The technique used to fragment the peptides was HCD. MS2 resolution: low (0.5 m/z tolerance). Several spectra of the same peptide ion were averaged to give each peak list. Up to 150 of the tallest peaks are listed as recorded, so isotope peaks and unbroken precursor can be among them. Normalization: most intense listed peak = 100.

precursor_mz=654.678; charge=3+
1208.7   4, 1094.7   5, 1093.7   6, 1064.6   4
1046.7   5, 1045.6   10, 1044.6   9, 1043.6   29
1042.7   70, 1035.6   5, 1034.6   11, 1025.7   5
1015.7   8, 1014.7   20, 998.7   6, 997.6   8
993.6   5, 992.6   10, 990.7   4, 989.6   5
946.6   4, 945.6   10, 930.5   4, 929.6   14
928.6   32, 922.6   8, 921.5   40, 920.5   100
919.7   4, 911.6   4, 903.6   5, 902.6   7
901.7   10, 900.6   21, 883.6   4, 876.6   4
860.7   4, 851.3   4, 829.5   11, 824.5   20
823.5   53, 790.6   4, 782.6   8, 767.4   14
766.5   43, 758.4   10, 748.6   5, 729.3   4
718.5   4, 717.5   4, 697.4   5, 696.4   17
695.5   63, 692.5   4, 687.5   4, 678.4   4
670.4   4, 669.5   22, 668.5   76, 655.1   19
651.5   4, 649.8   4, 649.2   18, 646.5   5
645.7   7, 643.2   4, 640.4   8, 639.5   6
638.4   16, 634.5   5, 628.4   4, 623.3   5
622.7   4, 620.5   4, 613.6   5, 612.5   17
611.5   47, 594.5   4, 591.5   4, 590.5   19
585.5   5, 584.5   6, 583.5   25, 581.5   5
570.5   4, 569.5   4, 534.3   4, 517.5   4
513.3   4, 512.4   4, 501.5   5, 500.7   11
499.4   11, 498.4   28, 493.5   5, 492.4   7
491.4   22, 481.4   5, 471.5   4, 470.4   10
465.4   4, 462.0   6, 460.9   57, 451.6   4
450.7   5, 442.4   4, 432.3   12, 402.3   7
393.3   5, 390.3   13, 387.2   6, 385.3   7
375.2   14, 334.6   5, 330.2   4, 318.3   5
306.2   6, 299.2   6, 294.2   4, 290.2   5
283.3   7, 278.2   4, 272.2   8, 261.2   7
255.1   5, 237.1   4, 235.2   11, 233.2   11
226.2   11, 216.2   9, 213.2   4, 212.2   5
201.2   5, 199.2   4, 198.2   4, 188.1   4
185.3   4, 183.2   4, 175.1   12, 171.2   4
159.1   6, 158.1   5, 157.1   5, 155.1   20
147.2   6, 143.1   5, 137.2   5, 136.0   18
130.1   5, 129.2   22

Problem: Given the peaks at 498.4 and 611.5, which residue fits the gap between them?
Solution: The spacing of 113.1 matches leucine or isoleucine (L/I), whose residue mass is 113.1.

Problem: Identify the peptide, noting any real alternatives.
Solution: RDILIGPYNPGAGFTGGTR (confidence 99%)

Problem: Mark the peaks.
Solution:
m/z 920.5: y10
m/z 668.5: b6
m/z 1042.7: b9
m/z 695.5: y7
m/z 460.9: y10^2
m/z 823.5: y9
m/z 611.5: b5
m/z 766.5: y8
m/z 921.5: y10 M+1
m/z 928.6: b8
m/z 1043.6: b9 M+1
m/z 498.4: b4
m/z 583.5: a5
m/z 129.2: a1
m/z 669.5: b6 M+1
m/z 491.4: y5
m/z 900.6: a8
m/z 824.5: y9 M+1
m/z 649.2: precursor-18^3
m/z 612.5: b5 M+1
m/z 696.4: y7 M+1
m/z 638.4: y6
m/z 767.4: y8 M+1
m/z 929.6: b8 M+1
m/z 390.3: y4
m/z 175.1: y1
m/z 499.4: b4 M+1
m/z 1034.6: y11
m/z 470.4: a4
m/z 272.2: b2
m/z 492.4: y5 M+1
m/z 385.3: b3
m/z 639.5: y6 M+1
m/z 1035.6: y11 M+1
m/z 481.4: b4-17
m/z 594.5: b5-17

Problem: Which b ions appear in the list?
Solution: b2, b3, b4, b5, b6, b8 and b9.

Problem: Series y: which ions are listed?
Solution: y1, y4, y5, y6, y7, y8, y9, y10 and y11.